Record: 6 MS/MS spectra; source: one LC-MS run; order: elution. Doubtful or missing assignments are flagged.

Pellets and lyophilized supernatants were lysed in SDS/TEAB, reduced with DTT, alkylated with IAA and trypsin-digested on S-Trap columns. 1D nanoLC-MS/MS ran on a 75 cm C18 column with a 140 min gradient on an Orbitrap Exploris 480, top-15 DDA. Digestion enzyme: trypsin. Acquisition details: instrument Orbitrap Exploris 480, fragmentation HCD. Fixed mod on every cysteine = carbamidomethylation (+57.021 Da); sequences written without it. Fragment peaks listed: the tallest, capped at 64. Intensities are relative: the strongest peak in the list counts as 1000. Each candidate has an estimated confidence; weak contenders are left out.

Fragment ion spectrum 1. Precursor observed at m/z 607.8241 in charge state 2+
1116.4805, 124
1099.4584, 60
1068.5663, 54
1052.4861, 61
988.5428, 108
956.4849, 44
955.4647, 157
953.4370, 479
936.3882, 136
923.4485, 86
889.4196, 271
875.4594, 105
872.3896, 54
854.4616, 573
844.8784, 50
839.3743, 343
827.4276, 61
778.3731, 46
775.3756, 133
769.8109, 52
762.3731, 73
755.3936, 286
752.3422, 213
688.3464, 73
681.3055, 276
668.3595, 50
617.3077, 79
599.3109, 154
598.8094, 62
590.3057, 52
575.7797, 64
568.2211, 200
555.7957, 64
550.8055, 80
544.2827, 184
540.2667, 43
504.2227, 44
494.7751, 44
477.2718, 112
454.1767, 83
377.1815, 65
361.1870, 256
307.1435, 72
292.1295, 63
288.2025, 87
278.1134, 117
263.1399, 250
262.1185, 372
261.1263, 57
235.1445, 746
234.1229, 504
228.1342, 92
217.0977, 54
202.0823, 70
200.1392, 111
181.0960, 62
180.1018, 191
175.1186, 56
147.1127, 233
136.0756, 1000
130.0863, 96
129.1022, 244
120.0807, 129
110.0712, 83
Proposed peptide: NFVVSKETYK
Conf.: firm, 99%
Explained peaks:
1116.4805, 124 "n/a"
1099.4584, 60 "n/a"
1068.5663, 54 "n/a"
1052.4861, 61 "n/a"
988.5428, 108 "n/a"
956.4849, 44 "n/a"
955.4647, 157 "n/a"
953.4370, 479 "n/a"
936.3882, 136 "n/a"
923.4485, 86 "n/a"
889.4196, 271 "n/a"
875.4594, 105 "n/a"
872.3896, 54 "n/a"
854.4616, 573 "y_7"
844.8784, 50 "n/a"
839.3743, 343 "n/a"
827.4276, 61 "n/a"
778.3731, 46 "n/a"
775.3756, 133 "n/a"
769.8109, 52 "n/a"
762.3731, 73 "n/a"
755.3936, 286 "y_6"
752.3422, 213 "n/a"
688.3464, 73 "n/a"
681.3055, 276 "n/a"
668.3595, 50 "y_5"
617.3077, 79 "n/a"
599.3109, 154 "precursor-NH3++"
598.8094, 62 "n/a"
590.3057, 52 "n/a"
575.7797, 64 "n/a"
568.2211, 200 "n/a"
555.7957, 64 "n/a"
550.8055, 80 "y_9++"
544.2827, 184 "n/a"
540.2667, 43 "y_4"
504.2227, 44 "n/a"
494.7751, 44 "n/a"
477.2718, 112 "y_8++"
454.1767, 83 "n/a"
377.1815, 65 "n/a"
361.1870, 256 "b_3"
307.1435, 72 "n/a"
292.1295, 63 "n/a"
288.2025, 87 "n/a"
278.1134, 117 "n/a"
263.1399, 250 "n/a"
262.1185, 372 "b_2"
261.1263, 57 "n/a"
235.1445, 746 "n/a"
234.1229, 504 "a_2"
228.1342, 92 "n/a"
217.0977, 54 "n/a"
202.0823, 70 "n/a"
200.1392, 111 "n/a"
181.0960, 62 "n/a"
180.1018, 191 "n/a"
175.1186, 56 "n/a"
147.1127, 233 "y_1"
136.0756, 1000 "Y immonium"
130.0863, 96 "y_1-NH3"
129.1022, 244 "y_1-H2O"
120.0807, 129 "F immonium"
110.0712, 83 "n/a"
Likely co-fragmented peptide: VYNSALNM[+15.9949]CK, 2+, precursor 608.28. Ions: b_2 263.1399, y_2 307.1435, b_3 377.1815, y_3 454.1767, y_4 568.2211, y_5 681.3055, y_6 752.3422, b_7 762.3731, y_7 839.3743, y_9 1116.4805

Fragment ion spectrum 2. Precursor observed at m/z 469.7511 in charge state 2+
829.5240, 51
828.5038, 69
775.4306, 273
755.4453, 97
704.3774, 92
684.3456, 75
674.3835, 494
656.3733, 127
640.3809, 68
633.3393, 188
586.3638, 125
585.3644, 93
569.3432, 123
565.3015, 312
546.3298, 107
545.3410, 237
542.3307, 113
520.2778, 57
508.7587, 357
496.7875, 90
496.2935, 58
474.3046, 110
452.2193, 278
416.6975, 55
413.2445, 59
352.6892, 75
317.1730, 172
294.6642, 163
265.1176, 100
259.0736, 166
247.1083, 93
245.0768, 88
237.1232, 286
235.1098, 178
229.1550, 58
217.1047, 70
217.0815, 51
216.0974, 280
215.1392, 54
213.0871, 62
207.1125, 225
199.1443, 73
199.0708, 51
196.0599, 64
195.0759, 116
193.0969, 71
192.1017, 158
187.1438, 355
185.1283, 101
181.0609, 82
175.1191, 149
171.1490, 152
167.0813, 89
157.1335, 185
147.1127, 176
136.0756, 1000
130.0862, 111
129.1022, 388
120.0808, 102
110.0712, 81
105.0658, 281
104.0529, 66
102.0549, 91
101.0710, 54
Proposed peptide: YTEASLVR
Conf.: firm, 98%
Explained peaks:
829.5240, 51 "n/a"
828.5038, 69 "n/a"
775.4306, 273 "y_7"
755.4453, 97 "n/a"
704.3774, 92 "n/a"
684.3456, 75 "n/a"
674.3835, 494 "y_6"
656.3733, 127 "y_6-H2O"
640.3809, 68 "n/a"
633.3393, 188 "n/a"
586.3638, 125 "n/a"
585.3644, 93 "n/a"
569.3432, 123 "n/a"
565.3015, 312 "n/a"
546.3298, 107 "n/a"
545.3410, 237 "y_5"
542.3307, 113 "n/a"
520.2778, 57 "n/a"
508.7587, 357 "n/a"
496.7875, 90 "n/a"
496.2935, 58 "n/a"
474.3046, 110 "y_4"
452.2193, 278 "n/a"
416.6975, 55 "n/a"
413.2445, 59 "n/a"
352.6892, 75 "n/a"
317.1730, 172 "n/a"
294.6642, 163 "n/a"
265.1176, 100 "b_2"
259.0736, 166 "n/a"
247.1083, 93 "b_2-H2O"
245.0768, 88 "n/a"
237.1232, 286 "a_2"
235.1098, 178 "n/a"
229.1550, 58 "n/a"
217.1047, 70 "n/a"
217.0815, 51 "n/a"
216.0974, 280 "n/a"
215.1392, 54 "n/a"
213.0871, 62 "n/a"
207.1125, 225 "n/a"
199.1443, 73 "n/a"
199.0708, 51 "n/a"
196.0599, 64 "n/a"
195.0759, 116 "n/a"
193.0969, 71 "n/a"
192.1017, 158 "n/a"
187.1438, 355 "n/a"
185.1283, 101 "n/a"
181.0609, 82 "n/a"
175.1191, 149 "y_1"
171.1490, 152 "n/a"
167.0813, 89 "n/a"
157.1335, 185 "n/a"
147.1127, 176 "n/a"
136.0756, 1000 "Y immonium"
130.0862, 111 "n/a"
129.1022, 388 "n/a"
120.0808, 102 "n/a"
110.0712, 81 "n/a"
105.0658, 281 "n/a"
104.0529, 66 "n/a"
102.0549, 91 "E immonium"
101.0710, 54 "n/a"

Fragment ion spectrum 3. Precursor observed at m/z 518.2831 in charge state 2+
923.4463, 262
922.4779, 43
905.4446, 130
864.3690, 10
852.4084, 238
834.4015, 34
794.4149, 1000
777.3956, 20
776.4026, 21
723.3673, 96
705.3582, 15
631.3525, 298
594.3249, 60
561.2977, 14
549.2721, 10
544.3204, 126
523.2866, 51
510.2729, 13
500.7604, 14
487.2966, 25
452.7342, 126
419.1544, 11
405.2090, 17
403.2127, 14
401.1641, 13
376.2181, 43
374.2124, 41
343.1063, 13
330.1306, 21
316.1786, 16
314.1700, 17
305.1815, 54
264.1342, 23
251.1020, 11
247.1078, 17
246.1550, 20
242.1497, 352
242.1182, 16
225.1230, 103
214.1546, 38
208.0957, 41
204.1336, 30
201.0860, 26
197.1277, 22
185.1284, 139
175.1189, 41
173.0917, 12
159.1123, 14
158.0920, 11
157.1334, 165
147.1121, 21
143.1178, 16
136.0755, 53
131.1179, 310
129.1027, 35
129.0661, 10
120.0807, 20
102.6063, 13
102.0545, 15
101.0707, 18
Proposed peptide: LQYSGLQAR
Conf.: firm, 99%
Explained peaks:
923.4463, 262 "n/a"
922.4779, 43 "y_8"
905.4446, 130 "y_8-NH3"
864.3690, 10 "n/a"
852.4084, 238 "n/a"
834.4015, 34 "n/a"
794.4149, 1000 "y_7"
777.3956, 20 "y_7-NH3"
776.4026, 21 "y_7-H2O"
723.3673, 96 "n/a"
705.3582, 15 "n/a"
631.3525, 298 "y_6"
594.3249, 60 "n/a"
561.2977, 14 "n/a"
549.2721, 10 "b_5"
544.3204, 126 "y_5"
523.2866, 51 "n/a"
510.2729, 13 "n/a"
500.7604, 14 "n/a"
487.2966, 25 "y_4"
452.7342, 126 "y_8-H2O++"
419.1544, 11 "n/a"
405.2090, 17 "b_3"
403.2127, 14 "n/a"
401.1641, 13 "n/a"
376.2181, 43 "n/a"
374.2124, 41 "y_3"
343.1063, 13 "n/a"
330.1306, 21 "n/a"
316.1786, 16 "y_6++"
314.1700, 17 "n/a"
305.1815, 54 "n/a"
264.1342, 23 "n/a"
251.1020, 11 "int. YS"
247.1078, 17 "n/a"
246.1550, 20 "y_2"
242.1497, 352 "b_2"
242.1182, 16 "n/a"
225.1230, 103 "b_2-NH3"
214.1546, 38 "a_2"
208.0957, 41 "n/a"
204.1336, 30 "n/a"
201.0860, 26 "n/a"
197.1277, 22 "n/a"
185.1284, 139 "n/a"
175.1189, 41 "y_1"
173.0917, 12 "n/a"
159.1123, 14 "n/a"
158.0920, 11 "y_1-NH3"
157.1334, 165 "n/a"
147.1121, 21 "n/a"
143.1178, 16 "n/a"
136.0755, 53 "Y immonium"
131.1179, 310 "n/a"
129.1027, 35 "n/a"
129.0661, 10 "n/a"
120.0807, 20 "n/a"
102.6063, 13 "n/a"
102.0545, 15 "n/a"
101.0707, 18 "Q immonium"
Likely co-fragmented peptide: IAEEAFATGK, 2+, precursor 518.77. Ions: y_1 147.1121, b_2 185.1284, y_2 204.1336, y_3 305.1815, b_3 314.1700, y_4 376.2181, y_5 523.2866, y_6 594.3249, y_7 723.3673, y_8 852.4084, y_9 923.4463

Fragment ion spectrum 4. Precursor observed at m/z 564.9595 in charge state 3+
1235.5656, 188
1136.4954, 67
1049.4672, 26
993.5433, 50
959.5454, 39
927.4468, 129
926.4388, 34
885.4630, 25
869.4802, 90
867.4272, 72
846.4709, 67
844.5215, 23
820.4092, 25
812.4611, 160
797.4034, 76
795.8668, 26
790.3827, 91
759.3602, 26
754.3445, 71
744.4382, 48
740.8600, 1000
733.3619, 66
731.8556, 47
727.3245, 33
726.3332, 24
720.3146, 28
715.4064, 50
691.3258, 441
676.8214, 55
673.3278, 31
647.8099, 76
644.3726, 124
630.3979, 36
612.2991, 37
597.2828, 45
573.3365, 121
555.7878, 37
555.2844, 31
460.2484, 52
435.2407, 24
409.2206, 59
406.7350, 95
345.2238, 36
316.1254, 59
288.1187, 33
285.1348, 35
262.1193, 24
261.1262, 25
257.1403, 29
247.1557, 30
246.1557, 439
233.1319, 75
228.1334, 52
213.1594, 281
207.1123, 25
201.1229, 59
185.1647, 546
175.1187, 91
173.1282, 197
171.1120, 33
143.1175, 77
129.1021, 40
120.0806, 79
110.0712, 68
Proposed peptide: VIVSTFNDRASAADAR
Conf.: firm, 99%
Explained peaks:
1235.5656, 188 "n/a"
1136.4954, 67 "n/a"
1049.4672, 26 "n/a"
993.5433, 50 "n/a"
959.5454, 39 "n/a"
927.4468, 129 "n/a"
926.4388, 34 "n/a"
885.4630, 25 "n/a"
869.4802, 90 "n/a"
867.4272, 72 "n/a"
846.4709, 67 "n/a"
844.5215, 23 "n/a"
820.4092, 25 "n/a"
812.4611, 160 "n/a"
797.4034, 76 "y_15++"
795.8668, 26 "n/a"
790.3827, 91 "n/a"
759.3602, 26 "n/a"
754.3445, 71 "n/a"
744.4382, 48 "n/a"
740.8600, 1000 "y_14++"
733.3619, 66 "n/a"
731.8556, 47 "y_14-H2O++"
727.3245, 33 "n/a"
726.3332, 24 "n/a"
720.3146, 28 "n/a"
715.4064, 50 "n/a"
691.3258, 441 "y_13++"
676.8214, 55 "n/a"
673.3278, 31 "n/a"
647.8099, 76 "y_12++"
644.3726, 124 "n/a"
630.3979, 36 "n/a"
612.2991, 37 "n/a"
597.2828, 45 "y_11++"
573.3365, 121 "n/a"
555.7878, 37 "n/a"
555.2844, 31 "n/a"
460.2484, 52 "n/a"
435.2407, 24 "n/a"
409.2206, 59 "y_8++"
406.7350, 95 "n/a"
345.2238, 36 "n/a"
316.1254, 59 "n/a"
288.1187, 33 "n/a"
285.1348, 35 "n/a"
262.1193, 24 "int. FN"
261.1262, 25 "n/a"
257.1403, 29 "n/a"
247.1557, 30 "n/a"
246.1557, 439 "y_2"
233.1319, 75 "n/a"
228.1334, 52 "n/a"
213.1594, 281 "b_2"
207.1123, 25 "n/a"
201.1229, 59 "n/a"
185.1647, 546 "a_2"
175.1187, 91 "y_1"
173.1282, 197 "n/a"
171.1120, 33 "n/a"
143.1175, 77 "n/a"
129.1021, 40 "n/a"
120.0806, 79 "F immonium"
110.0712, 68 "n/a"

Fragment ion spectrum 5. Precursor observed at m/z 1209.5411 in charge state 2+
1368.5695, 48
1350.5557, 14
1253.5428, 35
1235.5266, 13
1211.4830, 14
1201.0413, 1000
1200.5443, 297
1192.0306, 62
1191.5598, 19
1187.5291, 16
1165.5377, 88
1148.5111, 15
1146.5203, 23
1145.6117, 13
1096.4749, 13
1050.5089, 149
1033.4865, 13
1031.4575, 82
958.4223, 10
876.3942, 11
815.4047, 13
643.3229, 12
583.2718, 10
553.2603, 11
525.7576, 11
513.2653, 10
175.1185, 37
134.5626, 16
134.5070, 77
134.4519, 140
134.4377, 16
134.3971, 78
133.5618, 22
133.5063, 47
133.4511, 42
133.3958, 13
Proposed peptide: QVEGVGYNQYDDSMTASQNRR
Conf.: good, 90%
Explained peaks:
1368.5695, 48 "b_12"
1350.5557, 14 "b_12-H2O"
1253.5428, 35 "b_11"
1235.5266, 13 "b_11-H2O"
1211.4830, 14 "n/a"
1201.0413, 1000 "n/a"
1200.5443, 297 "precursor-H2O++"
1192.0306, 62 "n/a"
1191.5598, 19 "n/a"
1187.5291, 16 "n/a"
1165.5377, 88 "y_10"
1148.5111, 15 "y_10-NH3"
1146.5203, 23 "n/a"
1145.6117, 13 "n/a"
1096.4749, 13 "n/a"
1050.5089, 149 "y_9"
1033.4865, 13 "y_9-NH3"
1031.4575, 82 "y_18++"
958.4223, 10 "b_9-NH3"
876.3942, 11 "n/a"
815.4047, 13 "y_7-NH3"
643.3229, 12 "y_5-NH3"
583.2718, 10 "y_10++"
553.2603, 11 "b_6-NH3"
525.7576, 11 "n/a"
513.2653, 10 "b_5"
175.1185, 37 "y_1"
134.5626, 16 "n/a"
134.5070, 77 "n/a"
134.4519, 140 "n/a"
134.4377, 16 "n/a"
134.3971, 78 "n/a"
133.5618, 22 "n/a"
133.5063, 47 "n/a"
133.4511, 42 "n/a"
133.3958, 13 "n/a"

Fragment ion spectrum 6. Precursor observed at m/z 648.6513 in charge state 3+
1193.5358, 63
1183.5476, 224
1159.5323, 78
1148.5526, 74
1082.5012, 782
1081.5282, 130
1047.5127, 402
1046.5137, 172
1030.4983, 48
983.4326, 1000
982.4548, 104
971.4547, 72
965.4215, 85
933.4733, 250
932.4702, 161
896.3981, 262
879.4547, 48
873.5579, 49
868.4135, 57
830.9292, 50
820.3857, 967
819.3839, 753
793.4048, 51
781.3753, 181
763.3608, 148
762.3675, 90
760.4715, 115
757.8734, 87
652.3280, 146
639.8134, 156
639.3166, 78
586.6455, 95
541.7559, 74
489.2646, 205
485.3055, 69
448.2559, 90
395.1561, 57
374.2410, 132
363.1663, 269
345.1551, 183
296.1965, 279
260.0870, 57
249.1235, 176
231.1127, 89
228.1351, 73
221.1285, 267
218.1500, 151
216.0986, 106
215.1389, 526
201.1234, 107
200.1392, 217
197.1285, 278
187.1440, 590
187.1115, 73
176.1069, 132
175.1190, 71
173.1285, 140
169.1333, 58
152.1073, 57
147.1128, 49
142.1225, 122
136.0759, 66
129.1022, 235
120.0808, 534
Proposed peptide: ESAAADGVVTSEYITM[+15.9949]KR
Conf.: tentative, 60%
Lower-ranked matches: anything else [tentative, 40%]
Explained peaks:
1193.5358, 63 "n/a"
1183.5476, 224 "n/a"
1159.5323, 78 "n/a"
1148.5526, 74 "n/a"
1082.5012, 782 "n/a"
1081.5282, 130 "n/a"
1047.5127, 402 "n/a"
1046.5137, 172 "n/a"
1030.4983, 48 "n/a"
983.4326, 1000 "n/a"
982.4548, 104 "n/a"
971.4547, 72 "n/a"
965.4215, 85 "n/a"
933.4733, 250 "n/a"
932.4702, 161 "n/a"
896.3981, 262 "n/a"
879.4547, 48 "n/a"
873.5579, 49 "n/a"
868.4135, 57 "n/a"
830.9292, 50 "n/a"
820.3857, 967 "n/a"
819.3839, 753 "n/a"
793.4048, 51 "y_14++"
781.3753, 181 "n/a"
763.3608, 148 "n/a"
762.3675, 90 "n/a"
760.4715, 115 "n/a"
757.8734, 87 "y_13++"
652.3280, 146 "n/a"
639.8134, 156 "n/a"
639.3166, 78 "n/a"
586.6455, 95 "n/a"
541.7559, 74 "n/a"
489.2646, 205 "n/a"
485.3055, 69 "n/a"
448.2559, 90 "n/a"
395.1561, 57 "n/a"
374.2410, 132 "n/a"
363.1663, 269 "n/a"
345.1551, 183 "n/a"
296.1965, 279 "n/a"
260.0870, 57 "n/a"
249.1235, 176 "n/a"
231.1127, 89 "n/a"
228.1351, 73 "n/a"
221.1285, 267 "n/a"
218.1500, 151 "n/a"
216.0986, 106 "n/a"
215.1389, 526 "n/a"
201.1234, 107 "n/a"
200.1392, 217 "n/a"
197.1285, 278 "n/a"
187.1440, 590 "n/a"
187.1115, 73 "n/a"
176.1069, 132 "n/a"
175.1190, 71 "y_1"
173.1285, 140 "n/a"
169.1333, 58 "n/a"
152.1073, 57 "n/a"
147.1128, 49 "n/a"
142.1225, 122 "n/a"
136.0759, 66 "Y immonium"
129.1022, 235 "n/a"
120.0808, 534 "n/a"
Likely co-fragmented peptide: FTNIGDEETIR, 2+, precursor 647.82. Ions: b_2 249.1235, b_3 363.1663, y_6 762.3675, y_7 819.3839, y_8 932.4702, y_9 1046.5137